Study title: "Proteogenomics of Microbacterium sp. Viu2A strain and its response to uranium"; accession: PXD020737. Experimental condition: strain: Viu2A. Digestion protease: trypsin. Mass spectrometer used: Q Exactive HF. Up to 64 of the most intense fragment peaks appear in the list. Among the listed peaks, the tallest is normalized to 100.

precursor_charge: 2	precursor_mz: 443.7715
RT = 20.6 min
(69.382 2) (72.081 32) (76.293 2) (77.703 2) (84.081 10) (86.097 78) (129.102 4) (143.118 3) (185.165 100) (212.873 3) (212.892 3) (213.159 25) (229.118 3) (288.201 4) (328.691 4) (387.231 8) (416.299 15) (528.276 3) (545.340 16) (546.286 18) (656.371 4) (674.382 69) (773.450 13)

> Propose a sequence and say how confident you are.
LVEELRK, 0.99

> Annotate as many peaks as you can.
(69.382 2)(?) (72.081 32)(imm V) (76.293 2)(?) (77.703 2)(?) (84.081 10)(imm K-17) (86.097 78)(imm L/I) (129.102 4)(y1-18) (143.118 3)(?) (185.165 100)(a2) (212.873 3)(?) (212.892 3)(?) (213.159 25)(b2) (229.118 3)(int VE) (288.201 4)(?) (328.691 4)(y5-18^2) (387.231 8)(y6^2) (416.299 15)(y3) (528.276 3)(int EELR) (545.340 16)(y4) (546.286 18)(?) (656.371 4)(y5-18) (674.382 69)(y5) (773.450 13)(y6)

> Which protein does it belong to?
Large ribosomal subunit protein uL29 (rpmC, A0A147EWG0, Microbacterium testaceum), residues 21 to 27 (other genes whose proteins hold it: 1).

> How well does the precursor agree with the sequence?
Error in ppm: +0.1 (calculated m/z 443.7715).

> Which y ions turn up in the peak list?
y3, y4, y5 and y6.